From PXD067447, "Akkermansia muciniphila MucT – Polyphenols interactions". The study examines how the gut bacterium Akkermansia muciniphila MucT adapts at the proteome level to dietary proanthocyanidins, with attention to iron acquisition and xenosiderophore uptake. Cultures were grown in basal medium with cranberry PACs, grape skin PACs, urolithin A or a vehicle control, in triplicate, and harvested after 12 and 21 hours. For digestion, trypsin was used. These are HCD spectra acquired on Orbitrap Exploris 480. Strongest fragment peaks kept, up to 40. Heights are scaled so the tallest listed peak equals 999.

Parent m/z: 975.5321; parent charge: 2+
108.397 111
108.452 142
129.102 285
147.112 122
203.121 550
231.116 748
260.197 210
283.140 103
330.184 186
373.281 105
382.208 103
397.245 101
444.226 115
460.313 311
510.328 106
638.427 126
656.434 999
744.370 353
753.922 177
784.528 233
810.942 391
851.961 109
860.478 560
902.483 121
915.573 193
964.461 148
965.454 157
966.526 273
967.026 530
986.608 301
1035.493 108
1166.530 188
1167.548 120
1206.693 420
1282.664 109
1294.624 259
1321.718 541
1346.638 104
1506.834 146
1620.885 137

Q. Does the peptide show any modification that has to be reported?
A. The answer is no.

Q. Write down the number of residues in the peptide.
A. It has 18 residues.

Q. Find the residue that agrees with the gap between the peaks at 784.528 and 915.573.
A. They sit 131.045 apart, and that matches methionine (M) (residue mass 131.040).

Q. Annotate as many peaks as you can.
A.
| m/z | ion |
|---|---|
| 147.112 | y1 |
| 260.197 | y2 |
| 373.281 | y3 |
| 460.313 | y4 |
| 656.434 | y6 |
| 784.528 | y7 |
| 915.573 | y8 |
| 986.608 | y9 |
| 1206.693 | y11 |
| 1321.718 | y12 |
| 1506.834 | y14 |
| 753.922 | y14++ |
| 1620.885 | y15 |
| 810.942 | y15++ |
| 860.478 | y16++ |
| 231.116 | b2 |
| 330.184 | b3 |
| 444.226 | b4 |
| 744.370 | b7 |
| 964.461 | b9 |
| 1035.493 | b10 |
| 1166.530 | b11 |
| 1294.624 | b12 |
| 902.483 | b17++ |
| 129.102 | y1-H2O |
| 638.427 | y6-H2O |
| 851.961 | y16-NH3++ |
| 203.121 | a2 |
| 966.526 | prec-H2O++ |
| 967.026 | prec-NH3++ |
| 397.245 | int. PVSI |
| 510.328 | int. PVSIL |

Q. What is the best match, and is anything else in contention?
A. MVVNGKDGYAMKPVSILK - secure, 99%